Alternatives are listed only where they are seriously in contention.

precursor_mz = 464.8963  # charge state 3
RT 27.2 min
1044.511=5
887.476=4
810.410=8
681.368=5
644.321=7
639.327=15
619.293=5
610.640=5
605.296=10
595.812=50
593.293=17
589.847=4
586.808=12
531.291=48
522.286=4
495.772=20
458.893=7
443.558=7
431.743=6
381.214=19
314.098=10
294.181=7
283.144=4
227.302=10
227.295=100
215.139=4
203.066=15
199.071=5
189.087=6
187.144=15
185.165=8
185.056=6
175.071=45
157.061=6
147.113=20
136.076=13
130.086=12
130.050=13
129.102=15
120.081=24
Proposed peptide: DSEAQRLPDSFK
Match probability: 99%
Matched intensity: 59%
Protein: Stomatin (STOM, P27105)
Position in protein: 9-20
Observed mass: 1391.667 Da
Residues whose order the peaks leave open: R6-L7, P8-D9
Fragment ions: y1 at 147.113; y2 at 294.181; y3 at 381.214; y5 at 593.293; y7^2 at 431.743; y8^2 at 495.772; y9^2 at 531.291; y10^2 at 595.812; y11^2 at 639.327; b2 at 203.066; y1-H2O at 129.102; y1-NH3 at 130.086; y9-H2O^2 at 522.286; y10-H2O^2 at 586.808; b2-H2O at 185.056; b3-H2O at 314.098; a2 at 175.071; precursor-H2O^3 at 458.893; imm F at 120.081

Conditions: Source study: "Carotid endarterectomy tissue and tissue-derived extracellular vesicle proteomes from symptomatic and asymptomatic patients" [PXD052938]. Organism: Homo sapiens. The protease here was trypsin. These are HCD spectra acquired on Orbitrap Exploris 480.